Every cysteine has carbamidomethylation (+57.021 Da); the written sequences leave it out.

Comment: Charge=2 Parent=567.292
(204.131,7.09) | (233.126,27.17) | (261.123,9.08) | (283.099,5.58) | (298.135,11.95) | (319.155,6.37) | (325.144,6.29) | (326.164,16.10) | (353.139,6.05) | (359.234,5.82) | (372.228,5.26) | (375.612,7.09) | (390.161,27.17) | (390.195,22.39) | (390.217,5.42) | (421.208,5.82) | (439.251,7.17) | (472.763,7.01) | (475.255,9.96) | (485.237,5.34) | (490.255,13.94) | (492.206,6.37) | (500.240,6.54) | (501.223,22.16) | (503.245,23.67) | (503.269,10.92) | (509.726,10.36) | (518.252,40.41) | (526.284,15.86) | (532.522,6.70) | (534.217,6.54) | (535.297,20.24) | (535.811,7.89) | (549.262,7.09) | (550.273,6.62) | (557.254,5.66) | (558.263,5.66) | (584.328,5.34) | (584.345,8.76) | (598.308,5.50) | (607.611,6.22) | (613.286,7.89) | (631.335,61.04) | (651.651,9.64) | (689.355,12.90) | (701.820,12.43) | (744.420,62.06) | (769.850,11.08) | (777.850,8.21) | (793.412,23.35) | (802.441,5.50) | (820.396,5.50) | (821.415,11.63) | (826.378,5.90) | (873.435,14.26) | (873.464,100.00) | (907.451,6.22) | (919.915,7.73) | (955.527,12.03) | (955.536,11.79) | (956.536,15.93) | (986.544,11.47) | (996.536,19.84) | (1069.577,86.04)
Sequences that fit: {"M[+15.9949]IELLQADGK": "very high, 99%"}
Elemental formula: C48H84N12O17S
Calculated monoisotopic mass: 1132.5798 Da
Bond coverage: 8 of 9
What each peak is: 204.131 [y2] | 233.126 [a2] | 261.123 [b2] | 319.155 [y3] | 390.161 [b3] | 390.195 [y4] | 439.251 [b4-CH4SO] | 475.255 [a4] | 485.237 [b4-H2O] | 500.240 [y5-H2O] | 501.223 [y5-NH3] | 503.245 [b4] | 518.252 [y5] | 631.335 [y6] | 744.420 [y7] | 873.464 [y8] | 986.544 [y9]

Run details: The digesting enzyme was trypsin.